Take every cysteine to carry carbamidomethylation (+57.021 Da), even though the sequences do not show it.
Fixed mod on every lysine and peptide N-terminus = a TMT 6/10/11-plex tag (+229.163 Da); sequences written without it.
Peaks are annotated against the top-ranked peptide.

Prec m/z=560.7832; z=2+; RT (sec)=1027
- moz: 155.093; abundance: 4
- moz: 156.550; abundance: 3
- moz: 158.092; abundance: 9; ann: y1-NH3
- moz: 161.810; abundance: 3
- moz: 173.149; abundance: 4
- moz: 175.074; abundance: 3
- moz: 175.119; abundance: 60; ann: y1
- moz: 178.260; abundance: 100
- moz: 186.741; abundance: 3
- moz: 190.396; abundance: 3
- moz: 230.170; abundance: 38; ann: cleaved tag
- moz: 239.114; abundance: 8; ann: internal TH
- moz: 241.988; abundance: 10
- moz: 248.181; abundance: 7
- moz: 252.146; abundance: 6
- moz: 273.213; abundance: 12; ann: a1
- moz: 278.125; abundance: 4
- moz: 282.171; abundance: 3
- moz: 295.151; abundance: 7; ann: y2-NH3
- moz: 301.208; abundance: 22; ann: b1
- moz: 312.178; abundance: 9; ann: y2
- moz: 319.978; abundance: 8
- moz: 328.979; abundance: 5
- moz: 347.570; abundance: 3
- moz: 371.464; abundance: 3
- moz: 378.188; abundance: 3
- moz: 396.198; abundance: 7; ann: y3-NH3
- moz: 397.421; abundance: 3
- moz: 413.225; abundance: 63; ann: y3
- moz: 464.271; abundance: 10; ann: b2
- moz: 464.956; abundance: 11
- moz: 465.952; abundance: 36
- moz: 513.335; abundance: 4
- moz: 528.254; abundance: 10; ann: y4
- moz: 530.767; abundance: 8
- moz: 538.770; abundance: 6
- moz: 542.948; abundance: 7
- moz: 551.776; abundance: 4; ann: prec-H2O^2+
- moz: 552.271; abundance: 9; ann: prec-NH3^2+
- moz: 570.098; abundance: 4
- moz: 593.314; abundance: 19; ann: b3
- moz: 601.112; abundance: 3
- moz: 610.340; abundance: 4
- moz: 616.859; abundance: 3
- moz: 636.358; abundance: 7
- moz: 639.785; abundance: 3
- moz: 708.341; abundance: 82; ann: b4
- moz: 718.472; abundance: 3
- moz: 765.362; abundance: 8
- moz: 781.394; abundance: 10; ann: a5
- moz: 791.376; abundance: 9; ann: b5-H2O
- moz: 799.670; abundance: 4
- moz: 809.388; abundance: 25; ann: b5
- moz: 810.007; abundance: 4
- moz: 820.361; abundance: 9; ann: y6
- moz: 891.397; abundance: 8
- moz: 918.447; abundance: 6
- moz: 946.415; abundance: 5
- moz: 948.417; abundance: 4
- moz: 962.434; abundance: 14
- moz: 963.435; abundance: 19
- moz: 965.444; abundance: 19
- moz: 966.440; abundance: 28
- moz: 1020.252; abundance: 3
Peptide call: AYEDTHR
Confidence: secure
Chemical formula: C45[13C]4H74N13[15N]O16
Mass error: +0.6 ppm
Intensity explained: 51%
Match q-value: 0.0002
Observed mass: 1119.552 Da
Residues whose order the peaks leave open: none

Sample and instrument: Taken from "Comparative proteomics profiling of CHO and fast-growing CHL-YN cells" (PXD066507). The origin of the sample is Cricetulus griseus. The sample: tmt channels: CHO-K1-IgG cells, CHL-YN-IgG cells, lung tissue (triplicates); fraction: 12. Proteolysis was carried out with trypsin. Spectra from Orbitrap Fusion Lumos, fragmentation method HCD.